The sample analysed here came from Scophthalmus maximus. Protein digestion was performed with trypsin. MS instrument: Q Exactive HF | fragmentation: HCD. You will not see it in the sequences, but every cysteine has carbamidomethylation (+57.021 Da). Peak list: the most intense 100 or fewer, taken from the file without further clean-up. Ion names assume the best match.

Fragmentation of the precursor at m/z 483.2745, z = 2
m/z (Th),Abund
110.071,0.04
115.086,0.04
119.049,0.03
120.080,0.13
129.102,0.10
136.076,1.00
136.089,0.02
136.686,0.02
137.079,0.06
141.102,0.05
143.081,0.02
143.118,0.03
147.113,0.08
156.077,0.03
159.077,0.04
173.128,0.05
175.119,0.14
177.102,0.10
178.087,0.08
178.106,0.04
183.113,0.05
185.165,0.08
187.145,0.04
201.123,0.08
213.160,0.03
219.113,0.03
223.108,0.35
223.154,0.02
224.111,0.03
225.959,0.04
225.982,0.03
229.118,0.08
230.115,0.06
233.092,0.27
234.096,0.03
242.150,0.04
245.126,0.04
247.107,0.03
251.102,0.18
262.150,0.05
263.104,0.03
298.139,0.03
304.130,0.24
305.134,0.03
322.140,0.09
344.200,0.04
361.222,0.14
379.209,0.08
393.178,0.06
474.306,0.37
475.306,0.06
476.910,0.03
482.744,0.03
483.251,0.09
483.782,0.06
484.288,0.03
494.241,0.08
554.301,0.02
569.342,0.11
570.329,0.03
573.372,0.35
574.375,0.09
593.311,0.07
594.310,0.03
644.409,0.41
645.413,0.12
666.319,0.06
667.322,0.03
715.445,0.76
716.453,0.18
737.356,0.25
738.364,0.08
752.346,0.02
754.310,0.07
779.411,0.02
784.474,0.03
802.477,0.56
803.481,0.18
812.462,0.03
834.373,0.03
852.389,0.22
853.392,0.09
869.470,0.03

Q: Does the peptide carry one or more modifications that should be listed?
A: No modification to report.

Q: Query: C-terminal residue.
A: R, arginine.

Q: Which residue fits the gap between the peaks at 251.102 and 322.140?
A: The gap is 71.038, which matches alanine (A), residue mass 71.037.

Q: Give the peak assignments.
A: 175.119 y(1) | 262.150 y(2) | 361.222 y(3) | 474.306 y(4) | 573.372 y(5) | 644.409 y(6) | 715.445 y(7) | 802.477 y(8) | 251.102 b(2) | 322.140 b(3) | 393.178 b(4) | 245.126 y(2)-17 | 784.474 y(8)-18 | 233.092 b(2)-18 | 304.130 b(3)-18 | 223.108 a(2) | 115.086 int AA-28 | 143.081 int AA | 159.077 int SA | 185.165 int VL-28 | 213.160 int VL | 230.115 int SAA | 242.150 int AAV | 136.076 imm Y | 137.079 imm Y 13C | 224.111 a(2) 13C | 234.096 b(2)-18 13C | 305.134 b(3)-18 13C | 475.306 y(4) 13C | 574.375 y(5) 13C | 645.413 y(6) 13C | 716.453 y(7) 13C | 803.481 y(8) 13C

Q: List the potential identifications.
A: YSAAVLVSR
Estimated confidence: firm
Lower-ranked matches: none in contention

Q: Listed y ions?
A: y1, y2, y3, y4, y5, y6, y7 and y8.

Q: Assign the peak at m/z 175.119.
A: It is y(1) at m/z 175.119: the last residue (R), charge 1+.

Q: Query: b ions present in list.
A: b2, b3 and b4.